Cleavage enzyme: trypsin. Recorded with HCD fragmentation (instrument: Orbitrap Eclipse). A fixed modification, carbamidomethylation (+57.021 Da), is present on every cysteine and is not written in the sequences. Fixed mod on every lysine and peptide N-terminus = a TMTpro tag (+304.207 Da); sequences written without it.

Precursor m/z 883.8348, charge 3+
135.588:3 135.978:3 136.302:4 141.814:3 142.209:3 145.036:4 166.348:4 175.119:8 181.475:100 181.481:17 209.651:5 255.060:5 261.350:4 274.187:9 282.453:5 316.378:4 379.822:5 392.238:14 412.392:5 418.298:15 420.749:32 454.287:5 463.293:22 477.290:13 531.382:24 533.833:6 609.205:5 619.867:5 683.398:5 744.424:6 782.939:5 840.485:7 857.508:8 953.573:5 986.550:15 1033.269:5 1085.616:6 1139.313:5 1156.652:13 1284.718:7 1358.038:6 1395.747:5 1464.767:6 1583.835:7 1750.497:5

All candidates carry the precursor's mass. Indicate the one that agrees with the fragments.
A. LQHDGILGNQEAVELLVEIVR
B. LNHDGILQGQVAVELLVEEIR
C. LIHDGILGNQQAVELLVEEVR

C, namely LIHDGILGNQQAVELLVEEVR.

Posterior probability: 99%
Marked peaks: 175.119 -> y1; 274.187 -> y2; 744.424 -> y6; 857.508 -> y7; 986.550 -> y8; 1085.616 -> y9; 1156.652 -> y10; 1284.718 -> y11; 1583.835 -> y14; 418.298 -> b1; 531.382 -> b2; 392.238 -> b4 2+; 840.485 -> b5; 420.749 -> b5 2+; 953.573 -> b6; 477.290 -> b6 2+; 533.833 -> b7 2+; 683.398 -> b10 2+; 782.939 -> b12 2+; 1395.747 -> y12-NH3